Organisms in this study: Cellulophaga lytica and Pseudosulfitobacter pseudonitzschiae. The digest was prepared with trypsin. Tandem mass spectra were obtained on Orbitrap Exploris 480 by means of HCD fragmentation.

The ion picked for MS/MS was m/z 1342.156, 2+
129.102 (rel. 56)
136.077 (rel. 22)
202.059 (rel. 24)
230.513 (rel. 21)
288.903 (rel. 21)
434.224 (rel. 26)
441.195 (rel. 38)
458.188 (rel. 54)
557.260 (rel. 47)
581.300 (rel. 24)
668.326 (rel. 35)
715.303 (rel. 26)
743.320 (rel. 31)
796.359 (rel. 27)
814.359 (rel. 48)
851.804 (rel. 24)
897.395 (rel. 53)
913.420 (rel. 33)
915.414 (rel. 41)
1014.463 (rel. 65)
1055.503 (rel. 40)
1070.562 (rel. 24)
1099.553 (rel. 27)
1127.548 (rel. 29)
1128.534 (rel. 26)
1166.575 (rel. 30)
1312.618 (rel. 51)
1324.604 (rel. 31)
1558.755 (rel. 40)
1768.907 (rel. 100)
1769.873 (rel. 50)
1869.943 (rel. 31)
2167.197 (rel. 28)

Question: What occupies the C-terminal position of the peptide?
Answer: Lysine, symbol K.

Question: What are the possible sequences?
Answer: AAEDAVGEATPIFVNAITNMSFTDAK (secure, 99%)

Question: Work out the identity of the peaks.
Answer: 434.224 [y4] | 581.300 [y5] | 668.326 [y6] | 913.420 [y8] | 1014.463 [y9] | 1127.548 [y10] | 1312.618 [y12] | 1558.755 [y14] | 1768.907 [y16] | 1869.943 [y17] | 458.188 [b5] | 557.260 [b6] | 743.320 [b8] | 814.359 [b9] | 915.414 [b10] | 129.102 [y1-H2O] | 1055.503 [y20-NH3++] | 796.359 [b9-H2O] | 897.395 [b10-H2O]